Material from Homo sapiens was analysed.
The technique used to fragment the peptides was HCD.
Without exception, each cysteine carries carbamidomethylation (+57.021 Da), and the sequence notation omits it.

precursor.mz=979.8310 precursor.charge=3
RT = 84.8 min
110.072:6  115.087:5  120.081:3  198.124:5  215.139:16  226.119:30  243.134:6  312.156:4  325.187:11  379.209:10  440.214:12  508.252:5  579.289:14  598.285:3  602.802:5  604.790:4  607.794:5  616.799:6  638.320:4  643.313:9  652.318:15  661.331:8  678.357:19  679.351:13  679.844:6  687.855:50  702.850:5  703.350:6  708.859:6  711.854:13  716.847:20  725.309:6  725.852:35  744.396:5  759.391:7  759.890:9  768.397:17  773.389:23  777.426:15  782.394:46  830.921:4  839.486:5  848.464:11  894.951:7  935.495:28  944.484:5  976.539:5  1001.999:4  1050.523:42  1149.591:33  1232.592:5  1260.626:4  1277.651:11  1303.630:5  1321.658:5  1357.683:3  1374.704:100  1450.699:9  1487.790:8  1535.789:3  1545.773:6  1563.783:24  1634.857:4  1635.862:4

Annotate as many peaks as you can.
379.209 (y3 +FGR); 508.252 (y4 +E); 579.289 (y5 +A); 678.357 (y6 +V); 777.426 (y7 +V); 848.464 (y8 +A); 935.495 (y9 +S); 1050.523 (y10 +D); 1149.591 (y11 +V); 1277.651 (y12 +Q); 1374.704 (y13 +P); 687.855 (y13^2); 1487.790 (y14 +L); 744.396 (y14^2); 1634.857 (y15 +F); 243.134 (b2 +EL); 725.309 (b6); 1232.592 (b10); 616.799 (b10^2); 1303.630 (b11 +A); 652.318 (b11^2); 1450.699 (b12 +F); 725.852 (b12^2); 1563.783 (b13 +L); 782.394 (b13^2); 830.921 (b14^2 +P); 894.951 (b15^2 +Q); 944.484 (b16^2 +V); 1001.999 (b17^2 +D); 661.331 (y6-NH3); 1260.626 (y12-NH3); 1357.683 (y13-NH3); 312.156 (b3-H2O); 607.794 (b10-H2O^2); 643.313 (b11-H2O^2); 716.847 (b12-H2O^2); 1545.773 (b13-H2O); 773.389 (b13-H2O^2); 215.139 (a2); 1535.789 (a13); 198.124 (PQ-CO internal); 226.119 (PQ internal); 325.187 (PQV internal); 440.214 (PQVD internal); 598.285 (PQVDSA internal); 110.072 (Imm-H); 120.081 (Imm-F); 1635.862 (y15+i)

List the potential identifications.
ELSEEHKEHLAFLPQVDSAVVAEFGR
Confidence: 99%

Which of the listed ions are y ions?
y3, y4, y5, y6, y7, y8, y9, y10, y11, y12, y13, y14 and y15.

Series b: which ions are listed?
b2, b6, b10, b11, b12, b13, b14, b15, b16 and b17.

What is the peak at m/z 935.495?
Identity of m/z 935.495: y9 - the last 9 residues (SAVVAEFGR), charge 1+.

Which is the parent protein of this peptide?
COMM domain-containing protein 2 (COMMD2, Q86X83), residues 4 to 29.